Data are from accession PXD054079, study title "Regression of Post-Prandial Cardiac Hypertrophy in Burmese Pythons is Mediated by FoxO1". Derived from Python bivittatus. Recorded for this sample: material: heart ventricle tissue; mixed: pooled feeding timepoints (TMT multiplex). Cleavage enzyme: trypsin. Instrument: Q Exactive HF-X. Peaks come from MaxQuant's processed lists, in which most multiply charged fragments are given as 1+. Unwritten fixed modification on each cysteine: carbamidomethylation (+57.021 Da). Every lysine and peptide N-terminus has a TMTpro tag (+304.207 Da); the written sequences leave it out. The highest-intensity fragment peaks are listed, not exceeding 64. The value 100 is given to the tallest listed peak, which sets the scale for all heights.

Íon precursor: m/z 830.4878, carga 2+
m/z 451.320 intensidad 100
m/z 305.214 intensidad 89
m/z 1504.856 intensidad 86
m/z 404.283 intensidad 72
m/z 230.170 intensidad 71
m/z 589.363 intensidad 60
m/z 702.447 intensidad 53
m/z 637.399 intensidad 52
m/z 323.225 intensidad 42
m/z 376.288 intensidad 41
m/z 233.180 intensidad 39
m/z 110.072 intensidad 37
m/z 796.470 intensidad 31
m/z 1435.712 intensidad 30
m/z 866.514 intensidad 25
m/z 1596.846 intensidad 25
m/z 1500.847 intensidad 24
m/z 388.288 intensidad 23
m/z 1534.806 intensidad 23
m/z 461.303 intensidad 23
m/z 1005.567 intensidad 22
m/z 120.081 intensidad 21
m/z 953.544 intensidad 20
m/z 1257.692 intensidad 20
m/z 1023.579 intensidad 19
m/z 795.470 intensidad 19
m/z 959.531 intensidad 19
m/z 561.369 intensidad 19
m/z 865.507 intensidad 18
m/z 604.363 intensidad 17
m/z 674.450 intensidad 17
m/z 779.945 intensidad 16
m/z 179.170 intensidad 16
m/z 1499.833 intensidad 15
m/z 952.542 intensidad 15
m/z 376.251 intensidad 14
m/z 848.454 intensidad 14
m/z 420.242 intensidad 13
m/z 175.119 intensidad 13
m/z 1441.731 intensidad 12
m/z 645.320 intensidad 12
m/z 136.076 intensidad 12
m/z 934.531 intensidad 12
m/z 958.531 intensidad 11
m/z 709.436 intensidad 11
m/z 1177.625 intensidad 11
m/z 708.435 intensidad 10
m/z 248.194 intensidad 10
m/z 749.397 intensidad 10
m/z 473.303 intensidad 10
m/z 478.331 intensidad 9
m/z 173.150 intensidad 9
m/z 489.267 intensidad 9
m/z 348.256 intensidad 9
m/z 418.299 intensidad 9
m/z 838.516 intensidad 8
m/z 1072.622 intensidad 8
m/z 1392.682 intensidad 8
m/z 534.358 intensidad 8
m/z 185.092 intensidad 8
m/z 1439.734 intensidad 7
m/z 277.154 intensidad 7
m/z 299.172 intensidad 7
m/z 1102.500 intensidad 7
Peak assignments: y1 +K 451.320 | y2 +W 637.399 | y3 +A 708.435 | y4 +S 795.470 | y5 +Y 958.531 | b1 +V 404.283 | b2 +G 461.303 | b3 +Q 589.363 | b4 +L 702.447 | b5 +Y 865.507 | b6 +S 952.542 | b7 +A 1023.579 | b6-18 934.531 | b7-18 1005.567 | a1 376.288 | a3 561.369 | a4 674.450 | internal-GQL 299.172 | Y immonium 136.076 | cleaved tag 305.214
Hits:
1. VGQLYSAWK 0.99
Modified residues: only the fixed ones
Elemental formula: C66[13C]14H124N14[15N]4O19
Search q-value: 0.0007
Protein match: Hyaluronan and proteoglycan link protein 3 (HAPLN3, A0A9F2MZL8)
Residues: 317-325
Species: Python bivittatus
Neutral mass: 1658.961 Da
Residues the ladder does not order: none